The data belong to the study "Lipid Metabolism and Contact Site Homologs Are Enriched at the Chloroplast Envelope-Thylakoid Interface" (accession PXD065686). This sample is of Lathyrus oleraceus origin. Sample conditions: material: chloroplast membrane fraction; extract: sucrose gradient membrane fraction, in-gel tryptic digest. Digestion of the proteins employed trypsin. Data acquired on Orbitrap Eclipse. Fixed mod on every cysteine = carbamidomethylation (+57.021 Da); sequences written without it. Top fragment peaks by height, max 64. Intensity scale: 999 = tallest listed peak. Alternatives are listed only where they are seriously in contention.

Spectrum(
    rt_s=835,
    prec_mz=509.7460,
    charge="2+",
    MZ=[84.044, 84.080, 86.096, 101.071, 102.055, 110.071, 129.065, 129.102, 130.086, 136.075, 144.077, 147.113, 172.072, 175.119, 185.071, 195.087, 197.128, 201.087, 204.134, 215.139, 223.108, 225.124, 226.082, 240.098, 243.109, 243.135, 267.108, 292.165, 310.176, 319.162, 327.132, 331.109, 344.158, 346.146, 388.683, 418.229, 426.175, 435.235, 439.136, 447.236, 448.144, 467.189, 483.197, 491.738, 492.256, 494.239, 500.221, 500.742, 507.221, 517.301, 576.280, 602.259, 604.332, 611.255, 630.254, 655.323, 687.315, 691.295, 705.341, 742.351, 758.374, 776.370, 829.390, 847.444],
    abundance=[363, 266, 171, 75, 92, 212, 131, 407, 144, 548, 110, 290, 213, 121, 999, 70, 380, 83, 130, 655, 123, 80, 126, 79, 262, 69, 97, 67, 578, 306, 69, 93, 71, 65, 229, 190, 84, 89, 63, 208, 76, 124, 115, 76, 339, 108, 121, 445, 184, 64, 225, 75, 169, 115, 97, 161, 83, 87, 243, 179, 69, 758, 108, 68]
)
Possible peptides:
1. ELAEEHYK - 99%
PTMs: none | Formula: C45H67N11O16 | Calculated mass: 1017.4767 Da | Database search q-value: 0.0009 | Residues the ladder does not order: E1-L2, A3-E4
Fragment matches: {"84.044": "E-18 immonium", "84.080": "K-17 immonium", "86.096": "L/I immonium", "102.055": "a1", "110.071": "H immonium", "129.102": "y1-18", "130.086": "y1-17", "136.075": "Y immonium", "147.113": "y1", "215.139": "a2", "225.124": "b2-18", "243.135": "b2", "292.165": "y2-18", "310.176": "y2", "344.158": "y5-18^2", "388.683": "y6^2", "447.236": "y3", "467.189": "internal-AEEH", "500.742": "precursor-18^2", "576.280": "y4", "687.315": "y5-18"}